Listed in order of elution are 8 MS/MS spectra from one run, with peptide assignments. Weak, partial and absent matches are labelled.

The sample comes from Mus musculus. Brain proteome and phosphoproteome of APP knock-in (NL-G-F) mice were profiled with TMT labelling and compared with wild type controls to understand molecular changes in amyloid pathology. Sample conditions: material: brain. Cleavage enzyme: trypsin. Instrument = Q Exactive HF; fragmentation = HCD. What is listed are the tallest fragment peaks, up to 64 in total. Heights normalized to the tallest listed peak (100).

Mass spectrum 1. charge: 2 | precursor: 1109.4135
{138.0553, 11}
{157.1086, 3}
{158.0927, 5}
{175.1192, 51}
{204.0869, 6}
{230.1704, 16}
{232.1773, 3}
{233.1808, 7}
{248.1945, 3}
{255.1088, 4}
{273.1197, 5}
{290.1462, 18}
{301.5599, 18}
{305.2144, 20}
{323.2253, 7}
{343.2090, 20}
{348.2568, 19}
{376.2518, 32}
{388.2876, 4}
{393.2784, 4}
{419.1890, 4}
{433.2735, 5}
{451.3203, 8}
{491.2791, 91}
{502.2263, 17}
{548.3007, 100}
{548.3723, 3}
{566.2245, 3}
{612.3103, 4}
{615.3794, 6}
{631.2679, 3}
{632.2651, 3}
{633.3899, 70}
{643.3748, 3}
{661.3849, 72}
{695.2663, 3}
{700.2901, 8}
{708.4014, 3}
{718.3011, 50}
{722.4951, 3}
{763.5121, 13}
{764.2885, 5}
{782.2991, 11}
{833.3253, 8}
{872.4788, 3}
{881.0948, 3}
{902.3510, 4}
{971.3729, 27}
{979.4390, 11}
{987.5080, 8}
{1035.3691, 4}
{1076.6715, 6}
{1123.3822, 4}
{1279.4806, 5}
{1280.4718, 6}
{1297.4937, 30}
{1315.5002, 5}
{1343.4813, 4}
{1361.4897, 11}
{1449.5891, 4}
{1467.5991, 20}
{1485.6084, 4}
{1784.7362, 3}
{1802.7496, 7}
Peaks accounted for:
m/z 175.12: y1 +R
m/z 290.15: y2 +D
m/z 419.19: y3 +E
m/z 566.22: y4 +M(ox)
m/z 695.27: y5 +E
m/z 782.30: y6 +S
m/z 376.25: b1 +(tmtpro)-A
m/z 491.28: b2 +D
m/z 548.30: b3 +G
m/z 661.38: b4 +I
m/z 872.48: b6 +PN
m/z 987.51: b7 +D
m/z 157.11: y1-H2O
m/z 158.09: y1-NH3
m/z 273.12: y2-NH3
m/z 502.23: y4-CH4SO
m/z 631.27: y5-CH4SO
m/z 718.30: y6-CH4SO
m/z 764.29: y6-H2O
m/z 833.33: y7-CH4SO
m/z 643.37: b4-H2O
m/z 348.26: a1
m/z 633.39: a4
m/z 305.21: cleaved tag
Likeliest peptide: (tmtpro)-ADGIPNDS(ph)S(ph)DSEM(ox)EDR
Est. probability: 0.75
Also possible: (tmtpro)-ADGIPNDS(ph)SDS(ph)EM(ox)EDR (confidence 0.15); (tmtpro)-ADGIPNDSS(ph)DS(ph)EM(ox)EDR (confidence 0.05)
Protein: 3'-5' RNA helicase YTHDC2 (Ythdc2, B2RR83) | Protein's organism: Mus musculus

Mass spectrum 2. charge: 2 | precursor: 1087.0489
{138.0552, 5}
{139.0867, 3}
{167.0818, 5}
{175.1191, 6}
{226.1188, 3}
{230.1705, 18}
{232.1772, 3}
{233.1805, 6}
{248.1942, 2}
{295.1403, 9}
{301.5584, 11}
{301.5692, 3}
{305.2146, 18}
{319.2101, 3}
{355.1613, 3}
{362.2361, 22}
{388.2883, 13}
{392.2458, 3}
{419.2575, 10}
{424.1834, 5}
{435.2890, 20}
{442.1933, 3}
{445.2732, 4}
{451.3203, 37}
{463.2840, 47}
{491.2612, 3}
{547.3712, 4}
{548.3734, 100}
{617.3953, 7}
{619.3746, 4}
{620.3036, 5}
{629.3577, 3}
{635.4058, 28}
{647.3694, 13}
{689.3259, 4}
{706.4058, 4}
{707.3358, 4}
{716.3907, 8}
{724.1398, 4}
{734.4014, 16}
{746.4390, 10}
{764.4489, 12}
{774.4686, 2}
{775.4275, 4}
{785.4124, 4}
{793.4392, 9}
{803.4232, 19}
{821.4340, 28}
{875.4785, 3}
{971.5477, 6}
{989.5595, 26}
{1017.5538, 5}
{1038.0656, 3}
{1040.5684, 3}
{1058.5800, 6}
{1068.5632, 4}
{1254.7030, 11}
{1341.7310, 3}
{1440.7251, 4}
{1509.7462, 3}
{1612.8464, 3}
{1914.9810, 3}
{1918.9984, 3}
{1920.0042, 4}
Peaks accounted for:
m/z 451.32: y1 +K(tmtpro)
m/z 548.37: y2 +P
m/z 635.41: y3 +S
m/z 764.45: y4 +E
m/z 989.56: y6 +PQ
m/z 362.24: b1 +(tmtpro)-G
m/z 463.28: b2 +T
m/z 647.37: b4 +PS
m/z 734.40: b5 +S
m/z 821.43: b6 +S
m/z 1017.55: b8 +PV
m/z 617.40: y3-H2O
m/z 746.44: y4-H2O
m/z 875.48: y5-NH3
m/z 971.55: y6-H2O
m/z 1058.58: y7-H3PO4
m/z 1254.70: y9-H3PO4
m/z 1341.73: y10-H3PO4
m/z 1612.85: y13-H3PO4
m/z 445.27: b2-H2O
m/z 629.36: b4-H2O
m/z 716.39: b5-H2O
m/z 803.42: b6-H2O
m/z 1440.73: b12-H3PO4
m/z 435.29: a2
m/z 619.37: a4
m/z 706.41: a5
m/z 793.44: a6
m/z 1038.07: p-H3PO4++
m/z 226.12: internal-PQ
m/z 355.16: internal-PQE
m/z 442.19: internal-PQES
m/z 305.21: cleaved tag
Likeliest peptide: (tmtpro)-GTPSSSPVS(ph)PQESPK(tmtpro)
Est. probability: 0.90
Precursor error: -5.9 ppm | Intensity explained: 76% | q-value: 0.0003 | Protein: Sorbin and SH3 domain-containing protein 1 (Sorbs1, Q62417) | Protein's organism: Mus musculus

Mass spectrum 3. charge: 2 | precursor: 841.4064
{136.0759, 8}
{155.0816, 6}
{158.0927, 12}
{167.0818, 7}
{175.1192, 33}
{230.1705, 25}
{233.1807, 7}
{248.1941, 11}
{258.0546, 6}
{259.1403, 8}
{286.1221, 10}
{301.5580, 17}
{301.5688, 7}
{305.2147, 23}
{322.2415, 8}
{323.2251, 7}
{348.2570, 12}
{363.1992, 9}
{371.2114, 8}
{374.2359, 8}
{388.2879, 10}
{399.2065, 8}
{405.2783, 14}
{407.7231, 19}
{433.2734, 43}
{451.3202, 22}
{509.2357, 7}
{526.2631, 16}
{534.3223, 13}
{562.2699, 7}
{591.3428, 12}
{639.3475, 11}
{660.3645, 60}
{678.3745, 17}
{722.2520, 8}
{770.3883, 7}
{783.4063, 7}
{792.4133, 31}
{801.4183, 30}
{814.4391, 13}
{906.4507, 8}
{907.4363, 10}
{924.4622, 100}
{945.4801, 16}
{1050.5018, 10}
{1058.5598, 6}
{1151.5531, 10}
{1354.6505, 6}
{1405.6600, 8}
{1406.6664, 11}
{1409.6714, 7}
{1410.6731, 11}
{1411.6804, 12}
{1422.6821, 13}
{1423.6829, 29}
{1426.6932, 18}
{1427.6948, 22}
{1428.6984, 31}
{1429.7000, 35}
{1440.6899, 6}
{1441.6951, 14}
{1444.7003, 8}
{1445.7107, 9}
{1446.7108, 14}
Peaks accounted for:
m/z 175.12: y1 +R
m/z 363.20: y3 +ST
m/z 526.26: y4 +Y
m/z 639.35: y5 +I
m/z 770.39: y6 +M
m/z 924.46: y8 +PG
m/z 433.27: b1 +(tmtpro)-Q
m/z 534.32: b2 +T
m/z 591.34: b3 +G
m/z 158.09: y1-NH3
m/z 259.14: y2-NH3
m/z 509.24: y4-NH3
m/z 906.45: y8-H2O
m/z 907.44: y8-NH3
m/z 1050.50: y10-H3PO4
m/z 1151.55: y11-H3PO4
m/z 660.36: b4-H3PO4
m/z 814.44: b6-H3PO4
m/z 945.48: b7-H3PO4
m/z 1058.56: b8-H3PO4
m/z 405.28: a1
m/z 792.41: p-H3PO4++
m/z 155.08: internal-PG
m/z 286.12: internal-PGM
m/z 399.21: internal-PGMI
m/z 562.27: internal-PGMIY
m/z 136.08: immonium Y
m/z 305.21: cleaved tag
Likeliest peptide: (tmtpro)-QTGS(ph)PGMIYSTR
Est. probability: 0.90
Precursor error: +6.9 ppm | Intensity explained: 51% | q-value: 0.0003 | Protein: Voltage-gated potassium channel subunit beta-2 (Kcnab2, P62482) | Protein's organism: Mus musculus

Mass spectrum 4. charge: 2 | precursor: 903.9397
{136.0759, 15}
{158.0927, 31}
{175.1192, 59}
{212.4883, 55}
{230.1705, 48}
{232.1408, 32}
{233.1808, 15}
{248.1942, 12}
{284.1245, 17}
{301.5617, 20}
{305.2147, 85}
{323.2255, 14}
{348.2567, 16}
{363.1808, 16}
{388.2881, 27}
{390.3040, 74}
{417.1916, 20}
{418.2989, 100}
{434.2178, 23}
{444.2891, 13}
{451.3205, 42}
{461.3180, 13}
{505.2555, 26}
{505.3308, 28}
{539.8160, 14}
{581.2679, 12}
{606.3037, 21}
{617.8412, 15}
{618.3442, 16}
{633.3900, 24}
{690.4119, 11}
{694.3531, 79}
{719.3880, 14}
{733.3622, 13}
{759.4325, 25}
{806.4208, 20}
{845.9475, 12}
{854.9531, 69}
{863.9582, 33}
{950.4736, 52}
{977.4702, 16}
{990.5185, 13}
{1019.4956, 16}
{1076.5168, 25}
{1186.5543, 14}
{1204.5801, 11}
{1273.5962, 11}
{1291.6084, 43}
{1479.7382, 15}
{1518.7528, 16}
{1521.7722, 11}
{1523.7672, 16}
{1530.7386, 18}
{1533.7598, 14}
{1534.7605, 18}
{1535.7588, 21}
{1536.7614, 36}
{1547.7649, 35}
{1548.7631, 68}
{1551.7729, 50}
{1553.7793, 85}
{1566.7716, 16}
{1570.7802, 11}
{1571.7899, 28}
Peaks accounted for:
m/z 175.12: y1 +R
m/z 363.18: y3 +GM
m/z 434.22: y4 +A
m/z 505.26: y5 +A
m/z 606.30: y6 +T
m/z 719.39: y7 +I
m/z 806.42: y8 +S
m/z 950.47: y10 +GS
m/z 418.30: b1 +(tmtpro)-L
m/z 505.33: b2 +S
m/z 633.39: b3 +Q
m/z 690.41: b4 +G
m/z 158.09: y1-NH3
m/z 417.19: y4-NH3
m/z 1019.50: y11-H3PO4
m/z 1076.52: y12-H3PO4
m/z 1204.58: y13-H3PO4
m/z 1291.61: y14-H3PO4
m/z 759.43: b5-H3PO4
m/z 990.52: b8-H3PO4
m/z 390.30: a1
m/z 854.95: p-H3PO4++
m/z 305.21: cleaved tag
Likeliest peptide: (tmtpro)-LSQGS(ph)GSSITAAGMR
Est. probability: 0.95
Also possible: (tmtpro)-LSQGSGS(ph)SITAAGMR (confidence 0.05)
Precursor error: -1.1 ppm | Intensity explained: 44% | Protein: Ras/Rap GTPase-activating protein SynGAP (Syngap1, F6SEU4) | Protein's organism: Mus musculus

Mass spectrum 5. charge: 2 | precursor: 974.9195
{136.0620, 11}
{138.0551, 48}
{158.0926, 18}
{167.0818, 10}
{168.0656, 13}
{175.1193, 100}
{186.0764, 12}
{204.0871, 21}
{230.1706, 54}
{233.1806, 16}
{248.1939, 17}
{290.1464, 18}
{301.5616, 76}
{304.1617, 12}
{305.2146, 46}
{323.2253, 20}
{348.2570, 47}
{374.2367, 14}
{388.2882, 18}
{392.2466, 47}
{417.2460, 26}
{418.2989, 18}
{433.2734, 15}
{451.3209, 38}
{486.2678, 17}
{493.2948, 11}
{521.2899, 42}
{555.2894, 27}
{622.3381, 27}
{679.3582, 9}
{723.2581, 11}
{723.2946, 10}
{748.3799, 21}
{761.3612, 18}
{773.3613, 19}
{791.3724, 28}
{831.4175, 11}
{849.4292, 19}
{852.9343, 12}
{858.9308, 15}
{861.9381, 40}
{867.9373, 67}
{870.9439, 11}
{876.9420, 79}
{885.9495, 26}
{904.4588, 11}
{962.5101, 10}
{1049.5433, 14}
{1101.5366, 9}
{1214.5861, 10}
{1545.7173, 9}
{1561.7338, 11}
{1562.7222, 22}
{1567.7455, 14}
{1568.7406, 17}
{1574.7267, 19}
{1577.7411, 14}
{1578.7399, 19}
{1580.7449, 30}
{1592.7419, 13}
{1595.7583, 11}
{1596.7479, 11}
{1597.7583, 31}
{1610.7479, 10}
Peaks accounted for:
m/z 175.12: y1 +R
m/z 304.16: y2 +E
m/z 417.25: y3 +L
m/z 392.25: b1 +(tmtpro)-S
m/z 521.29: b2 +E
m/z 622.34: b3 +T
m/z 679.36: b4 +G
m/z 158.09: y1-NH3
m/z 486.27: y4-H3PO4
m/z 791.37: y7-H3PO4
m/z 904.46: y8-H3PO4
m/z 748.38: b5-H3PO4
m/z 849.43: b6-H3PO4
m/z 962.51: b7-H3PO4
m/z 1049.54: b8-H3PO4
m/z 493.29: a2
m/z 305.21: cleaved tag
Likeliest peptide: (tmtpro)-SETGS(ph)TISMSS(ph)LER
Est. probability: 0.70
Also possible: (tmtpro)-SETGST(ph)ISMSS(ph)LER (confidence 0.25)

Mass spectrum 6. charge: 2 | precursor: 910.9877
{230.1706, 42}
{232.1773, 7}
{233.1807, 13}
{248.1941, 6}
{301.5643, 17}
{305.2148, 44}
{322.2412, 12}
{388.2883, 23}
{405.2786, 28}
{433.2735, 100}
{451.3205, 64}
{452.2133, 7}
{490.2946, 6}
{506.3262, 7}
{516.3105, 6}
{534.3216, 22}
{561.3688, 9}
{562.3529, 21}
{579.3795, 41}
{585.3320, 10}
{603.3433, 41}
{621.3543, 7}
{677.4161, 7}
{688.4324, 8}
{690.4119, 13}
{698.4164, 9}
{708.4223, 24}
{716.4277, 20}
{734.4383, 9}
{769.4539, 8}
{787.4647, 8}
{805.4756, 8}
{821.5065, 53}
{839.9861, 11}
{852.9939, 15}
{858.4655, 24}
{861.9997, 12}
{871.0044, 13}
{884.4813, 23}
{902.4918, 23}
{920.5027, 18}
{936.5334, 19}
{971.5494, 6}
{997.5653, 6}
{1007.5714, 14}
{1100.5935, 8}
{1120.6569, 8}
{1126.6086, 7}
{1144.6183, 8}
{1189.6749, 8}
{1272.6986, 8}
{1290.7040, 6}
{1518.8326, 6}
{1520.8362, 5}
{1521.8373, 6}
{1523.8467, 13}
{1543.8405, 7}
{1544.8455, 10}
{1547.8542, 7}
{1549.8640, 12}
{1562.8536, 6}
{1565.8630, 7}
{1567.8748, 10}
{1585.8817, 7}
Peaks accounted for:
m/z 451.32: y1 +K(tmtpro)
m/z 579.38: y2 +Q
m/z 708.42: y3 +E
m/z 821.51: y4 +L
m/z 936.53: y5 +D
m/z 1007.57: y6 +A
m/z 1120.66: y7 +L
m/z 433.27: b1 +(tmtpro)-Q
m/z 534.32: b2 +T
m/z 561.37: y2-H2O
m/z 562.35: y2-NH3
m/z 690.41: y3-H2O
m/z 1189.67: y8-H3PO4
m/z 516.31: b2-H2O
m/z 603.34: b3-H3PO4
m/z 716.43: b4-H3PO4
m/z 787.46: b5-H3PO4
m/z 902.49: b6-H3PO4
m/z 1144.62: b8-H3PO4
m/z 405.28: a1
m/z 506.33: a2
m/z 862.00: p-H3PO4++
m/z 305.21: cleaved tag
Likeliest peptide: (tmtpro)-QTS(ph)LADLEQK(tmtpro)
Est. probability: 0.99
Precursor error: +1.7 ppm | Intensity explained: 57% | Protein: Protein bassoon (Bsn, O88737) | Protein's organism: Mus musculus

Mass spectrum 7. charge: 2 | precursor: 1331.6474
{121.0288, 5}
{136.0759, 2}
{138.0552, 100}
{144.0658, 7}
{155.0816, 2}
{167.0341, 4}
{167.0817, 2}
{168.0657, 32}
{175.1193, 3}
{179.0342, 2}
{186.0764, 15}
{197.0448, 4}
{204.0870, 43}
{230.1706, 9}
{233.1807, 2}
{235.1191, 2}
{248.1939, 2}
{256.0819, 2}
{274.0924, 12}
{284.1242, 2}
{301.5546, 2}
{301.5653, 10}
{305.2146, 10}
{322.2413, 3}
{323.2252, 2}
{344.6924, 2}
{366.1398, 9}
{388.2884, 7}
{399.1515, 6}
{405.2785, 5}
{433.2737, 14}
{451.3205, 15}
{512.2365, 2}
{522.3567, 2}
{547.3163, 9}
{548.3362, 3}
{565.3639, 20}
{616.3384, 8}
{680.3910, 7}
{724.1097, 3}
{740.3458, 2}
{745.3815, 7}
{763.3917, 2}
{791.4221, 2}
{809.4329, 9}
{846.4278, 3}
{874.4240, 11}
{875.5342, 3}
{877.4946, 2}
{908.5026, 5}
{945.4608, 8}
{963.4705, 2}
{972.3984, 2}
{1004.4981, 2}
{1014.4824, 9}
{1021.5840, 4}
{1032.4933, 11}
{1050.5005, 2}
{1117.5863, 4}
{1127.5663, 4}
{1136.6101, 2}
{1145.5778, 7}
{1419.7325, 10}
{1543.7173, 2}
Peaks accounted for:
m/z 451.32: y1 +K(tmtpro)
m/z 565.36: y2 +N
m/z 680.39: y3 +D
m/z 809.43: y4 +E
m/z 908.50: y5 +V
m/z 1021.58: y6 +I
m/z 1136.61: y7 +D
m/z 1419.73: y10 +PGE
m/z 433.27: b1 +(tmtpro)-Q
m/z 547.32: b2 +N
m/z 972.40: b5 +S(ph)EE
m/z 548.34: y2-NH3
m/z 791.42: y4-H2O
m/z 616.34: b3-H3PO4
m/z 745.38: b4-H3PO4
m/z 874.42: b5-H3PO4
m/z 945.46: b6-H3PO4
m/z 1032.49: b7-H3PO4
m/z 1145.58: b8-H3PO4
m/z 1543.72: b12-H3PO4
m/z 405.28: a1
m/z 284.12: internal-PGE
m/z 399.15: internal-PGED
m/z 512.24: internal-PGEDI
m/z 305.21: cleaved tag
Likeliest peptide: (tmtpro)-QNS(ph)EEASLPGEDIVEDNK(tmtpro)
Est. probability: 0.90
Also possible: (tmtpro)-QNSEEAS(ph)LPGEDIVEDNK(tmtpro) (confidence 0.10)
Precursor error: +5.1 ppm | Intensity explained: 36% | Protein: Potassium voltage-gated channel subfamily KQT member 2 (Kcnq2, Q9Z351) | Protein's organism: Mus musculus

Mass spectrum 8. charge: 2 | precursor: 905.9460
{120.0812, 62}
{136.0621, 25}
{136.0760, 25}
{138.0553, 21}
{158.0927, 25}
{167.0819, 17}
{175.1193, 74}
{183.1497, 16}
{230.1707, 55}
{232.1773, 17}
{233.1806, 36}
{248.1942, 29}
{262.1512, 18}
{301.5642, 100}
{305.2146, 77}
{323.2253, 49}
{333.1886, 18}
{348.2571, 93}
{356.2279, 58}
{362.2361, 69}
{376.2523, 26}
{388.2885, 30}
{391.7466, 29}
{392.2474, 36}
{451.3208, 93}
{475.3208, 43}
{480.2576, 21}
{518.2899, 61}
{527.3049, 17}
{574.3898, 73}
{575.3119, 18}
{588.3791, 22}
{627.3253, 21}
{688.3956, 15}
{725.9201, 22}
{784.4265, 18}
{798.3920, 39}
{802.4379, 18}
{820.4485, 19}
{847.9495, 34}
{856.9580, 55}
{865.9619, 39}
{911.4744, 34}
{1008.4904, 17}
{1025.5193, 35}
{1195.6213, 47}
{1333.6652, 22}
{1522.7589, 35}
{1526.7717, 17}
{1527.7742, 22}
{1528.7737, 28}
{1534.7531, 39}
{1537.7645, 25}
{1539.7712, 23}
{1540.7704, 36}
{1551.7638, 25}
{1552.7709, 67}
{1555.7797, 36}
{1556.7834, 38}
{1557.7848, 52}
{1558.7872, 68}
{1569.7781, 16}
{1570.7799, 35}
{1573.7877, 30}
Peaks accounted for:
m/z 175.12: y1 +R
m/z 262.15: y2 +S
m/z 333.19: y3 +A
m/z 480.26: y4 +F
m/z 627.33: y5 +F
m/z 798.39: y7 +GN
m/z 911.47: y8 +L
m/z 1025.52: y9 +N
m/z 1195.62: y11 +GL
m/z 362.24: b1 +(tmtpro)-G
m/z 158.09: y1-NH3
m/z 1008.49: y9-NH3
m/z 518.29: b3-H3PO4
m/z 575.31: b4-H3PO4
m/z 688.40: b5-H3PO4
m/z 802.44: b6-H3PO4
m/z 856.96: p-H3PO4++
m/z 120.08: immonium F
m/z 305.21: cleaved tag
Likeliest peptide: (tmtpro)-GSS(ph)GLNLGNFFASR
Est. probability: 0.90
Also possible: (tmtpro)-GS(ph)SGLNLGNFFASR (confidence 0.10)
Precursor error: +2.1 ppm | Intensity explained: 30% | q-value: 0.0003 | Protein: Peptidyl-glycine alpha-amidating monooxygenase (Pam, P97467) | Protein's organism: Mus musculus